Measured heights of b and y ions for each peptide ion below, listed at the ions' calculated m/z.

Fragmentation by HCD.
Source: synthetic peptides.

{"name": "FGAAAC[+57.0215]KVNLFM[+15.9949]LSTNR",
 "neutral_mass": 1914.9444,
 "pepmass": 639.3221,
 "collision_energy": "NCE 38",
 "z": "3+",
 "mz_array": [175.119, 205.097, 276.134, 289.162, 347.171, 390.210, 418.208, 460.226, 477.242, 578.239, 590.326, 669.864, 706.334, 737.361, 749.879, 785.397, 805.403, 884.429, 919.445, 997.514, 1032.530, 1111.556, 1210.625, 1338.720],
 "intensity_array": [18, 100, 43, 4, 7, 15, 4, 6, 42, 2, 45, 2, 2, 16, 2, 1, 4, 11, 6, 4, 4, 9, 6, 1],
 "ion": ["y_1", "b_2", "b_3", "y_2", "b_4", "y_3", "b_5", "b_9++", "y_4", "b_6", "y_5", "y_11++", "b_7", "y_6", "y_12++", "y_13++", "b_8", "y_7", "b_9", "y_8", "b_10", "y_9", "y_10", "y_11"]}

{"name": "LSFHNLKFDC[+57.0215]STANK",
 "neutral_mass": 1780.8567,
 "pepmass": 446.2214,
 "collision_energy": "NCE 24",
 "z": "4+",
 "mz_array": [147.113, 201.123, 217.124, 243.129, 261.156, 300.150, 332.193, 340.655, 368.194, 433.212, 433.241, 471.703, 478.898, 494.274, 520.273, 527.921, 545.924, 551.788, 556.931, 592.292, 599.294, 631.803, 649.314, 680.303, 712.378, 717.843, 795.330, 942.399],
 "intensity_array": [16, 14, 1, 7, 8, 3, 20, 2, 7, 2, 16, 3, 26, 2, 25, 20, 4, 7, 100, 4, 8, 9, 10, 21, 5, 11, 4, 4],
 "ion": ["y_1", "b_2", "y_4++", "b_4++", "y_2", "b_5++", "y_3", "y_6++", "b_9+++", "y_11+++", "y_4", "y_8++", "y_12+++", "b_8++", "y_5", "y_13+++", "b_14+++", "b_9++", "y_14+++", "y_10++", "b_5", "b_10++", "y_11++", "y_6", "b_6", "y_12++", "y_7", "y_8"]}

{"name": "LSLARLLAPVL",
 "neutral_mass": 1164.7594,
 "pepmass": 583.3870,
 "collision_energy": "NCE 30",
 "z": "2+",
 "mz_array": [132.102, 201.123, 231.170, 328.223, 384.261, 399.260, 419.779, 468.305, 541.346, 654.430, 767.514, 781.529, 838.551, 852.567, 965.651, 1034.672, 1052.683],
 "intensity_array": [14, 7, 5, 39, 2, 13, 10, 25, 4, 6, 30, 1, 100, 6, 6, 16, 5],
 "ion": ["y_1", "b_2", "y_2", "y_3", "b_7++", "y_4", "b_8++", "b_9++", "b_5", "b_6", "b_7", "y_7", "b_8", "y_8", "y_9", "b_10", "y_10"]}

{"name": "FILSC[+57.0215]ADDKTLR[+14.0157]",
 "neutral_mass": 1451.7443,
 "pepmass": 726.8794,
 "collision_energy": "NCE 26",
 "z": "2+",
 "mz_array": [189.135, 261.160, 374.244, 403.266, 461.276, 496.745, 531.361, 540.261, 596.803, 646.388, 653.345, 761.415, 832.452, 922.398, 992.483, 1079.515, 1192.599],
 "intensity_array": [8, 38, 9, 3, 4, 3, 14, 33, 100, 4, 10, 8, 17, 3, 22, 47, 34],
 "ion": ["y_1", "b_2", "b_3", "y_3", "b_4", "y_8++", "y_4", "y_9++", "y_10++", "y_5", "y_11++", "y_6", "y_7", "b_8", "y_8", "y_9", "y_10"]}

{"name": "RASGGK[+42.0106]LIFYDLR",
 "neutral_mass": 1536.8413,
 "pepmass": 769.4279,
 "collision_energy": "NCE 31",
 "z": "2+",
 "mz_array": [175.119, 288.203, 599.326, 712.410, 713.362, 825.494, 939.530, 972.562, 1135.626, 1250.653, 1310.710, 1363.737, 1381.747],
 "intensity_array": [11, 100, 1, 4, 1, 7, 1, 4, 2, 88, 3, 2, 5],
 "ion": ["y_1", "y_2", "b_6", "b_7", "y_5", "b_8", "y_7", "b_9", "b_10", "b_11", "y_11", "b_12", "y_12"]}

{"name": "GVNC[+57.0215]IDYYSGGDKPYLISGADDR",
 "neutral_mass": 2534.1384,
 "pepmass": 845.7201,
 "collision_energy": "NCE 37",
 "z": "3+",
 "mz_array": [136.074, 157.097, 175.119, 271.140, 290.146, 405.173, 431.171, 476.210, 533.231, 617.825, 620.263, 703.849, 732.360, 733.348, 775.876, 846.432, 857.408, 938.939, 996.453, 1009.495, 1052.995, 1106.548, 1133.010, 1234.643, 1349.670, 1406.691, 1463.713, 1550.745, 1713.808],
 "intensity_array": [37, 20, 32, 15, 61, 4, 8, 2, 16, 6, 50, 2, 4, 32, 10, 26, 8, 7, 8, 14, 2, 100, 1, 16, 3, 4, 8, 9, 2],
 "ion": ["immonium Y", "b_2", "y_1", "b_3", "y_2", "y_3", "b_4", "y_4", "y_5", "y_11++", "y_6", "y_13++", "y_14++", "y_7", "y_15++", "y_8", "y_16++", "y_17++", "y_18++", "y_9", "y_19++", "y_10", "y_20++", "y_11", "y_12", "y_13", "y_14", "y_15", "y_16"]}

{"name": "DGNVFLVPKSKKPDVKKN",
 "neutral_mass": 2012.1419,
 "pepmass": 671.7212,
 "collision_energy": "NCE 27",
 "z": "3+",
 "mz_array": [133.061, 173.056, 261.156, 287.099, 350.703, 386.167, 389.251, 414.751, 488.319, 533.235, 586.362, 603.346, 634.888, 646.320, 657.382, 684.422, 700.399, 740.964, 745.388, 763.422, 814.498, 864.033, 877.004, 921.054, 941.051, 1185.663, 1268.769],
 "intensity_array": [5, 4, 11, 48, 5, 20, 1, 3, 4, 6, 1, 1, 46, 5, 9, 25, 17, 35, 2, 3, 100, 16, 4, 1, 2, 1, 2],
 "ion": ["y_1", "b_2", "y_2", "b_3", "y_6++", "b_4", "y_3", "y_7++", "y_4", "b_5", "y_10++", "y_5", "y_11++", "b_6", "b_12++", "y_12++", "y_6", "y_13++", "b_7", "b_14++", "y_14++", "y_15++", "b_16++", "y_16++", "b_17++", "b_11", "y_11"]}

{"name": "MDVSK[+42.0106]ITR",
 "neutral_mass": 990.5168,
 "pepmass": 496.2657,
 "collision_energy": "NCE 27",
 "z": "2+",
 "mz_array": [175.119, 247.075, 276.167, 323.698, 346.143, 373.232, 389.251, 433.175, 559.356, 603.281, 646.388, 716.365, 745.457, 860.484],
 "intensity_array": [9, 65, 13, 4, 14, 18, 16, 1, 24, 2, 100, 1, 73, 79],
 "ion": ["y_1", "b_2", "y_2", "y_5++", "b_3", "y_6++", "y_3", "b_4", "y_4", "b_5", "y_5", "b_6", "y_6", "y_7"]}

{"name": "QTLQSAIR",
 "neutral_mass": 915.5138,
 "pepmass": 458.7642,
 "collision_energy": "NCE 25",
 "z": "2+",
 "mz_array": [175.119, 230.114, 287.669, 288.203, 343.198, 344.211, 359.240, 394.735, 446.272, 574.331, 629.325, 687.415, 742.409, 788.462],
 "intensity_array": [20, 14, 7, 10, 15, 7, 21, 3, 100, 69, 2, 58, 3, 15],
 "ion": ["y_1", "b_2", "y_5++", "y_2", "b_3", "y_6++", "y_3", "y_7++", "y_4", "y_5", "b_6", "y_6", "b_7", "y_7"]}

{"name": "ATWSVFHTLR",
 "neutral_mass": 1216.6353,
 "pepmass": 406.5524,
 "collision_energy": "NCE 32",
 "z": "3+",
 "mz_array": [173.092, 175.119, 263.658, 288.203, 337.193, 386.727, 389.251, 430.243, 523.283, 526.310, 573.806, 673.378, 772.446, 859.478],
 "intensity_array": [31, 29, 42, 15, 48, 14, 58, 40, 7, 74, 1, 100, 35, 71],
 "ion": ["b_2", "y_1", "y_4++", "y_2", "y_5++", "y_6++", "y_3", "y_7++", "y_8++", "y_4", "y_9++", "y_5", "y_6", "y_7"]}

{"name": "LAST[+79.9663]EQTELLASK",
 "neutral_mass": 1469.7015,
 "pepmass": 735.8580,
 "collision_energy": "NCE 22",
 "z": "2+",
 "mz_array": [147.113, 185.128, 234.145, 272.160, 305.182, 418.266, 453.174, 531.350, 582.217, 643.797, 660.393, 679.316, 710.276, 761.440, 811.323, 889.499, 940.366, 1018.542, 1053.450, 1166.534, 1199.556, 1237.571, 1286.588, 1324.603, 1357.625],
 "intensity_array": [16, 48, 68, 26, 100, 44, 14, 36, 34, 85, 27, 48, 30, 82, 9, 93, 18, 41, 29, 34, 14, 31, 38, 9, 5],
 "ion": ["y_1", "b_2", "y_2", "b_3", "y_3", "y_4", "b_4", "y_5", "b_5", "y_11++", "y_6", "y_12++", "b_6", "y_7", "b_7", "y_8", "b_8", "y_9", "b_9", "b_10", "y_10", "b_11", "y_11", "b_12", "y_12"]}